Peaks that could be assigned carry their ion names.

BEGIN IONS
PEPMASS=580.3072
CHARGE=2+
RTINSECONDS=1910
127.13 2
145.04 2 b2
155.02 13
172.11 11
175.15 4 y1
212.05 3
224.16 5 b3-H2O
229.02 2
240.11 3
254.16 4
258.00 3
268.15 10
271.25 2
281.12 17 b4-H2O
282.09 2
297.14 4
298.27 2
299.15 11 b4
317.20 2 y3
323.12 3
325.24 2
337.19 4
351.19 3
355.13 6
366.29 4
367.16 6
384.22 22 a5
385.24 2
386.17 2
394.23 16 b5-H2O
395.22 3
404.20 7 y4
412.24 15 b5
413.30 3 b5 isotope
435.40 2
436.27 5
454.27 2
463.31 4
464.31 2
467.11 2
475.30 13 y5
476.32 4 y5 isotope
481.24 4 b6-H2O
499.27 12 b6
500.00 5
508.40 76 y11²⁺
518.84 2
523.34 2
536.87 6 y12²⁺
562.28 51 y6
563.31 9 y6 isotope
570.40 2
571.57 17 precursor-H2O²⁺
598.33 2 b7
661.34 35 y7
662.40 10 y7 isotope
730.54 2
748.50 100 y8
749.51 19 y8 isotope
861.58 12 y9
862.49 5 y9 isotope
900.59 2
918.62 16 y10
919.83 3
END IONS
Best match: SGPGLSVSASAAR
How sure: 0.99
Alternative assignments: n/a
Precursor mass error: +0.5 ppm | Bond coverage: 11 of 12 | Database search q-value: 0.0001 | Observed mass: 1158.600 Da

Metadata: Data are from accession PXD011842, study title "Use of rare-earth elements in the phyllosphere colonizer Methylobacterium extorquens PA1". In terms of species, the sample is from Methylorubrum extorquens PA1. Experimental condition: strain: PA1; material: bacterial cells; setting: in planta (Arabidopsis thaliana phyllosphere). Peptides were produced with trypsin as the protease. These are HCD spectra acquired on Orbitrap Fusion. The fragment scans are low resolution (about ±0.5 m/z).